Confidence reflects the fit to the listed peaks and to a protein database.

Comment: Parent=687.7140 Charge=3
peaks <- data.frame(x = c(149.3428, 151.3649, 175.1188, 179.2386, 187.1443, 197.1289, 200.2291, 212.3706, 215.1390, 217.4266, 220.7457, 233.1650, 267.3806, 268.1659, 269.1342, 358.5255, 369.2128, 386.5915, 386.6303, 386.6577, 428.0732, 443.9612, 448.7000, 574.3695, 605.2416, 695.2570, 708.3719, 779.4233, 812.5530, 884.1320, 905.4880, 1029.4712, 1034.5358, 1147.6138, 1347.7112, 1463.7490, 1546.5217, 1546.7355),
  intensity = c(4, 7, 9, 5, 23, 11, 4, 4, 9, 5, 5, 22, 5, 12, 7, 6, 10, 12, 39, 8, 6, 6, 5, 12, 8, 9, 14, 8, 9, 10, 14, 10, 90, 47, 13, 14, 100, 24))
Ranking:
- ITATIVDSLIEEMASALKR (confidence 0.90)
Modifications: none
Mass error: +0.7 ppm
Bond coverage: 6 of 18
Order not shown by the fragments: I1-T2, A3-L9, E12-A14, S15-K18
Interpreted peaks: 175.12 is y1, 187.14 is a2, 197.13 is b2-H2O, 215.14 is b2, 268.17 is b3-H2O, 369.21 is b4-H2O, 574.37 is y5, 905.49 is y8, 1034.54 is y9, 1147.61 is y10

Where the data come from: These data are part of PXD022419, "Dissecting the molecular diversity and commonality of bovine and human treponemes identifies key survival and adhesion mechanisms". Experimental condition: organism: Treponema phagedenis; material: cell pellet. The proteins had been digested by trypsin. MS used: Q Exactive.